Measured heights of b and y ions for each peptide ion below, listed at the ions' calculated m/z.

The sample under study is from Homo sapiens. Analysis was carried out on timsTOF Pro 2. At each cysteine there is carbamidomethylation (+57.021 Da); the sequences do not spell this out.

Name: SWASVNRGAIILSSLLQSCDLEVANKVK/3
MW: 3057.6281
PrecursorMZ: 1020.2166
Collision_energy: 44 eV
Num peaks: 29
246.181 100 y2
345.156 56 b3
374.276 62 y3
488.319 56 y4
559.356 48 y5
578.317 97 b11 2+
588.308 87 y10 2+
631.824 86 y11 2+
634.859 53 b12 2+
658.425 47 y6
678.375 81 b13 2+
778.433 54 b15 2+
787.467 44 y7
834.975 73 b16 2+
852.453 15 y15 2+
900.551 6 y8
942.521 54 b18 2+
1015.578 25 y9
1022.536 13 b19 2+
1042.543 13 b10
1080.049 53 b20 2+
1136.591 58 b21 2+
1155.627 67 b11
1175.609 32 y10
1201.113 53 b22 2+
1262.641 34 y11
1268.711 38 b12
1390.699 47 y12
1456.769 43 b27 2+

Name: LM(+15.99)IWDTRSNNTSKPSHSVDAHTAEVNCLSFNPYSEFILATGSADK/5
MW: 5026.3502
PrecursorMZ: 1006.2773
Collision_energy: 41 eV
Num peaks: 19
261.127 54 b2
420.209 54 y4
477.230 60 y5
578.278 60 y6
649.315 69 y7
675.317 59 b5
749.875 54 y14 2+
762.399 66 y8
806.896 43 y15 2+
875.483 81 y9
923.947 60 y17 2+
980.489 66 y18 2+
1022.552 43 y10
1093.518 40 b19 2+
1133.541 100 b9
1151.594 36 y11
1238.626 34 y12
1401.690 36 y13
1612.785 38 y15

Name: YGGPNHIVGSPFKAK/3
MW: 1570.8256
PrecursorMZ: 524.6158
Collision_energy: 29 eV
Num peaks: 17
448.225 66 b9 2+
489.209 23 b5
542.319 59 y10 2+
599.341 36 y11 2+
626.268 37 b6
647.867 30 y12 2+
676.378 39 y13 2+
677.398 32 y6
677.849 60 b13 2+
704.888 100 y14 2+
713.367 45 b14 2+
734.420 51 y7
739.352 34 b7
833.488 38 y8
895.442 32 b9
946.572 47 y9
1083.631 29 y10

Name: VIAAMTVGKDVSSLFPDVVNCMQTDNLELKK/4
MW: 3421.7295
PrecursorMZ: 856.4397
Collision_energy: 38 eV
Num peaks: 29
355.234 56 b4
486.274 58 b5
543.305 67 b11 2+
586.821 52 b12 2+
630.419 20 y5
686.391 30 b7
744.461 44 y6
796.892 19 y13 2+
846.426 38 y14 2+
859.488 43 y7
866.453 21 b17 2+
903.940 27 y15 2+
952.466 70 y16 2+
965.521 53 b19 2+
986.534 33 b10
1026.000 100 y17 2+
1082.542 11 y18 2+
1085.602 21 b11
1088.595 38 y9
1102.558 31 b21 2+
1126.058 31 y19 2+
1169.574 31 y20 2+
1172.634 42 b12
1259.666 33 b13
1372.750 36 b14
1379.666 31 y11
1469.238 31 y26 2+
1493.709 27 y12
1519.819 5 b15

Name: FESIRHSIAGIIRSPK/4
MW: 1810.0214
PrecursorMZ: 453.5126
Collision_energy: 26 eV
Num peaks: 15
244.166 57 y2
331.198 53 y3
385.748 83 y7 2+
421.266 69 y8 2+
477.808 100 y9 2+
521.277 81 b9 2+
549.788 65 b10 2+
600.383 22 y5
606.330 76 b11 2+
633.336 74 b5
667.904 97 y12 2+
713.467 47 y6
770.488 67 y7
841.525 46 y8
1041.641 56 y10

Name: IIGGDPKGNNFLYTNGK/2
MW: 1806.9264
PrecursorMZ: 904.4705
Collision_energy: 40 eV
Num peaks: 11
456.245 70 b5
582.288 69 y5
681.393 100 b7
695.372 52 y6
1070.526 31 y9
1113.569 83 b11
1127.548 55 y10
1226.653 48 b12
1352.696 50 y12
1389.716 78 b13
1581.766 35 y15

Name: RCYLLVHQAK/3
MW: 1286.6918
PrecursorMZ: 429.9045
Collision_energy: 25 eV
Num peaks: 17
218.150 24 y2
242.137 55 y4 2+
317.139 41 b2
346.208 23 y3
348.214 71 y6 2+
471.753 57 b7 2+
480.202 100 b3
483.267 29 y4
535.782 46 b8 2+
566.303 49 y9 2+
571.300 45 b9 2+
582.336 81 y5
593.286 61 b4
695.420 37 y6
706.370 85 b5
805.439 63 b6
942.498 28 b7

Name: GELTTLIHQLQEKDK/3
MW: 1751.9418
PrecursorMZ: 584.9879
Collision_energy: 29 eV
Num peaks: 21
262.140 14 y2
300.155 14 b3
390.235 20 y3
401.203 19 b4
513.272 7 y8 2+
519.277 16 y4
569.814 15 y9 2+
615.335 10 b6
626.356 19 y10 2+
647.336 11 y5
676.880 59 y11 2+
727.404 100 y12 2+
728.419 11 b7
760.420 8 y6
783.946 71 y13 2+
848.467 18 y14 2+
865.478 9 b8
888.479 13 y7
1025.537 11 y8
1138.621 9 y9
1251.706 1 y10

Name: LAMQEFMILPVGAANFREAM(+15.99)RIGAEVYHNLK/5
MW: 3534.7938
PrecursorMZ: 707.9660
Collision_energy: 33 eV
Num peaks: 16
316.169 41 b3
444.228 85 b4
511.299 21 y4
573.270 64 b5
674.362 28 y5
720.339 100 b6
723.880 49 y12 2+
851.379 49 b7
902.473 56 y7
964.463 23 b8
1032.526 48 y17 2+
1045.532 56 b19 2+
1077.547 37 b9
1132.074 46 y20 2+
1230.134 35 y22 2+
1330.690 41 b12

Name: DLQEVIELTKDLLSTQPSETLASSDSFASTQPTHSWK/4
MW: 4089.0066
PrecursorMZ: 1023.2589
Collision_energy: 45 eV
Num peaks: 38
357.177 48 b3
486.219 97 b4
557.283 35 y4
571.783 39 y10 2+
585.288 58 b5
585.324 64 b10 2+
642.838 36 b11 2+
688.833 33 y12 2+
698.372 44 b6
699.380 54 b12 2+
746.347 36 y13 2+
755.383 75 y6
755.922 38 b13 2+
799.438 34 b14 2+
827.415 23 b7
833.379 52 y15 2+
849.962 44 b15 2+
868.897 40 y16 2+
913.991 52 b16 2+
940.499 20 b8
975.963 34 y18 2+
984.490 45 y8
1041.546 15 b9
1071.522 52 y9
1084.000 33 y20 2+
1121.078 29 b20 2+
1132.527 100 y21 2+
1142.559 49 y10
1169.641 22 b10
1196.556 33 y22 2+
1247.080 26 y23 2+
1284.668 53 b11
1289.627 34 y11
1290.596 29 y24 2+
1347.138 16 y25 2+
1397.752 40 b12
1461.194 19 y27 2+
1510.836 20 b13